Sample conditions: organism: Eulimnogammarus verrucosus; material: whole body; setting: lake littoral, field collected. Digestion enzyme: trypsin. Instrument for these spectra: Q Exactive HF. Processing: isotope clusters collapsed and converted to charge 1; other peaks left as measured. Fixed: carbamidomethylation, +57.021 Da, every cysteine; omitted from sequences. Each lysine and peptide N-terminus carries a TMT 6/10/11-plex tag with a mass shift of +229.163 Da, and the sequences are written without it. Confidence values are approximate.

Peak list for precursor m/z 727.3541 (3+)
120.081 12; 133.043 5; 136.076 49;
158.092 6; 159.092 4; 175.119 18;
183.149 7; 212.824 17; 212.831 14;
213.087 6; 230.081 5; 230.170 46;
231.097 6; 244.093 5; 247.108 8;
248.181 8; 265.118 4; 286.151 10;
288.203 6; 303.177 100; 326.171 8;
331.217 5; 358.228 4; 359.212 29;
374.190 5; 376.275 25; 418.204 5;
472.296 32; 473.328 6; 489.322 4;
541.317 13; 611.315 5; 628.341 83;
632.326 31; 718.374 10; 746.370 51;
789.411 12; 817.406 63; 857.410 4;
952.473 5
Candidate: EICNAYTELNDPLDQR
Match probability: 99%
Chemical formula: C89[13C]4H147N24[15N]O33S
Residues the ladder does not order: Y6-L9, N10-D11, P12-L13
Assigned peaks: {"303.18": "y2+", "628.34": "y5+", "817.41": "b5+", "746.37": "b4+", "136.08": "immonium Y", "230.17": "intact tag", "472.30": "b2+", "632.33": "b3+", "359.21": "b1+", "175.12": "y1+", "789.41": "a5+", "718.37": "a4+", "286.15": "y2-NH3+", "326.17": "int DPL", "247.11": "int YT-H2O", "231.10": "int TE", "158.09": "y1-NH3+", "213.09": "int DP", "611.32": "y5-NH3+", "331.22": "a1+", "244.09": "int DQ", "133.04": "immonium C(cam)", "418.20": "y3+", "857.41": "y7+", "265.12": "int YT"}